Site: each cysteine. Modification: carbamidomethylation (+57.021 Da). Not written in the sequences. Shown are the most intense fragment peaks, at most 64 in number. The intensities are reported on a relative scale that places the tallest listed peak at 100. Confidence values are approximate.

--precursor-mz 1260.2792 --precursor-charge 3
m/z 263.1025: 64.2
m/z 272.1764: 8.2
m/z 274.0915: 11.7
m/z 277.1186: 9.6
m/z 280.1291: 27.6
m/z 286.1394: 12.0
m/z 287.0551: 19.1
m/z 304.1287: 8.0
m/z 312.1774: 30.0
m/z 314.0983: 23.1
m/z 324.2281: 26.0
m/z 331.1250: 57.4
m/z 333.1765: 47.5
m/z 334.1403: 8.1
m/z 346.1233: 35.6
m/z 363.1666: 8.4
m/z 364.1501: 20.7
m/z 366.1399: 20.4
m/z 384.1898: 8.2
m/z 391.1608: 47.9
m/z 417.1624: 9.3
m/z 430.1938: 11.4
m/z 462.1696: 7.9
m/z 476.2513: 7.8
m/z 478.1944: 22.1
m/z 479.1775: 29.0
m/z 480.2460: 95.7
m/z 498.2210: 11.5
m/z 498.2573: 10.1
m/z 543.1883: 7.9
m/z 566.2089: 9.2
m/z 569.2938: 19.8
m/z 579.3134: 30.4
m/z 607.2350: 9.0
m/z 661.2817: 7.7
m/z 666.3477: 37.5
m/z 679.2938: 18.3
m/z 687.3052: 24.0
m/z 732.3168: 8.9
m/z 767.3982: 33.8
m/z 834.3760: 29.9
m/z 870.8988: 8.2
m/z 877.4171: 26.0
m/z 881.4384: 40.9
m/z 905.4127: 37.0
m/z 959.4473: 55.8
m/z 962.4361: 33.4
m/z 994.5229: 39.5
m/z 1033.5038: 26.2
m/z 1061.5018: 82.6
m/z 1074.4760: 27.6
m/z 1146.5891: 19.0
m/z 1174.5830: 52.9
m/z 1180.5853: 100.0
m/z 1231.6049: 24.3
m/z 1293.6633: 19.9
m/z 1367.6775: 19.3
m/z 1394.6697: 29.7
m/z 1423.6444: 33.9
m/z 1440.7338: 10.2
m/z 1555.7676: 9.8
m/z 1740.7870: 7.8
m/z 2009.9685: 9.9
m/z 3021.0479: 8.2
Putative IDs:
* RASENEFAGVLGYTEDAVVSQDFIGEINTSVFDAK (very high)
Modified residues: none
Theoretical neutral mass: 3777.8010 Da
Mass error: +3.9 ppm
Cleavages seen: 19 of 34
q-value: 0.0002
Stretches of unproven order: R1-E6, T14-Q21, G25-E26, D33-K35
Labelled peaks: 263.1025 -> internal-DF, 277.1186 -> internal-EF, 286.1394 -> internal-DAV, 331.1250 -> internal-SEN, 333.1765 -> y3, 334.1403 -> internal-FDA, 346.1233 -> internal-TED, 391.1608 -> internal-NEF, 417.1624 -> internal-TEDA, 430.1938 -> internal-VSQD, 478.1944 -> internal-SQDF, 480.2460 -> y4, 579.3134 -> y5, 666.3477 -> y6, 687.3052 -> b6, 767.3982 -> y7, 834.3760 -> b7, 877.4171 -> y16-NH3++, 881.4384 -> y8, 905.4127 -> b8, 962.4361 -> b9, 994.5229 -> y9, 1033.5038 -> a10, 1061.5018 -> b10, 1146.5891 -> a11, 1174.5830 -> b11, 1180.5853 -> y11, 1231.6049 -> b12, 1293.6633 -> y12, 1394.6697 -> b13, 1440.7338 -> y13, 1555.7676 -> y14

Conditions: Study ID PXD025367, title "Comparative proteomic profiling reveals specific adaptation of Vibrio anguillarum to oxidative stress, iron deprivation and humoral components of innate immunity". The sample analysed here came from Vibrio anguillarum. Digestion protease: trypsin. Mass spectrometer: Q Exactive. Fragmentation method: HCD.